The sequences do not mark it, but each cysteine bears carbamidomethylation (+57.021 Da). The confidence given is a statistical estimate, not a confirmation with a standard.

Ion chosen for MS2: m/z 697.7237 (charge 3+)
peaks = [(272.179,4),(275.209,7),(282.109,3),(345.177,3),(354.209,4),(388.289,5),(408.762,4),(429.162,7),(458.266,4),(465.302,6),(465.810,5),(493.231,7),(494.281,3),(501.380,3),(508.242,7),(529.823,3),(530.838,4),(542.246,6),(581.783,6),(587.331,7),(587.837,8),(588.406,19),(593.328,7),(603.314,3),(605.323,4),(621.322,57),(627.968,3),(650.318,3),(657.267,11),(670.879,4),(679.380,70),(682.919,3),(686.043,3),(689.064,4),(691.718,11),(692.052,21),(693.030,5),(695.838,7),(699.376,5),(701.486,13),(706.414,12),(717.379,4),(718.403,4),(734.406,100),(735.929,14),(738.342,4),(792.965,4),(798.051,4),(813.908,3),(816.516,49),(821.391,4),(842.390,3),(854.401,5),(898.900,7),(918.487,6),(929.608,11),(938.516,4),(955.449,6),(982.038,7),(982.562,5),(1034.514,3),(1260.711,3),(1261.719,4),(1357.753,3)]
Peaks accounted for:
m/z 275.21: y(2)
m/z 388.29: y(3)
m/z 501.38: y(4)
m/z 588.41: y(5)
m/z 701.49: y(6)
m/z 816.52: y(7)
m/z 408.76: y(7)(2+)
m/z 929.61: y(8)
m/z 465.30: y(8)(2+)
m/z 529.82: y(9)(2+)
m/z 587.33: y(10)(2+)
m/z 1260.71: y(11)
m/z 1357.75: y(12)
m/z 679.38: y(12)(2+)
m/z 735.93: y(13)(2+)
m/z 938.52: y(16)(2+)
m/z 982.04: y(17)(2+)
m/z 345.18: b(3)
m/z 508.24: b(4)
m/z 621.32: b(5)
m/z 734.41: b(6)
m/z 918.49: b(8)
m/z 581.78: b(10)(2+)
m/z 695.84: b(12)(2+)
m/z 670.88: y(12)-NH3(2+)
m/z 603.31: b(5)-H2O
m/z 717.38: b(6)-NH3
m/z 593.33: a(5)
m/z 706.41: a(6)
m/z 691.72: precursor-H2O(3+)
m/z 692.05: precursor-NH3(3+)
m/z 429.16: int PSDE
m/z 493.23: int SEYI
m/z 542.25: int PSDEL
m/z 657.27: int PSDELD
m/z 587.84: y(10)(2+) 13C
m/z 1261.72: y(11) 13C
Top candidate: KSEYIIPSDELDLSLLKK
Estimated confidence: 0.99
Formula: C95H159N21O31
Matched intensity: 83%
Bond coverage: 16 of 17
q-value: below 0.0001
Observed mass: 2090.149 Da
Order not fixed by the main ion series: none

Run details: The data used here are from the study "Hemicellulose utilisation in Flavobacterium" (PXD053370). organism=Flavobacterium sp. F52. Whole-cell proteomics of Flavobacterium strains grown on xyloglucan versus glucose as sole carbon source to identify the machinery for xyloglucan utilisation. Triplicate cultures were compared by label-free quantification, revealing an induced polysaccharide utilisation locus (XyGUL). Recorded for this sample: strain: DSM2064 (UW101); material: whole cells; medium: minimal A medium with xyloglucan. The enzyme used for digestion was trypsin. Measurements were performed with Orbitrap Fusion as the instrument.